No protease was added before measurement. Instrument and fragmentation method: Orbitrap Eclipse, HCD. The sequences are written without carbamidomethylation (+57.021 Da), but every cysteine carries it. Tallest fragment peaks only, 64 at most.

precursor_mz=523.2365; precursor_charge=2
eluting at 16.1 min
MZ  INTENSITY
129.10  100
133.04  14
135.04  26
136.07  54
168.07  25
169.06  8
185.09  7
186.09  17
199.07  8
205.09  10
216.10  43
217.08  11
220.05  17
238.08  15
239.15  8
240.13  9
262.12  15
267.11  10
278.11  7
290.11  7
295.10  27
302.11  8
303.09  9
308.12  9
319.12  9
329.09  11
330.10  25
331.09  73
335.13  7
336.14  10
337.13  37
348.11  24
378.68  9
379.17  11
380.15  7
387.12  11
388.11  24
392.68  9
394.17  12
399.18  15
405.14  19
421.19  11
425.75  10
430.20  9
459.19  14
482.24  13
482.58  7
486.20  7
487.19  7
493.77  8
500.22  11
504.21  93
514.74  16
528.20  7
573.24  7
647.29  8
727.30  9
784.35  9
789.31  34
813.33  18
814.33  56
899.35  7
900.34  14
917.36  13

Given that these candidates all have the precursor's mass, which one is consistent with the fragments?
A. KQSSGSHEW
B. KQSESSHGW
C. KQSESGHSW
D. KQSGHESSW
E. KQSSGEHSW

Answer: B

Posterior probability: 0.99
Peaks accounted for:
* 205.09 = y1
* 262.12 = y2
* 399.18 = y3
* 486.20 = y4
* 573.24 = y5
* 789.31 = y7
* 917.36 = y8
* 459.19 = y8²⁺
* 647.29 = b6
* 784.35 = b7
* 392.68 = b7²⁺
* 421.19 = b8²⁺
* 899.35 = y8-H2O
* 900.34 = y8-NH3
* 239.15 = b2-H2O
* 240.13 = b2-NH3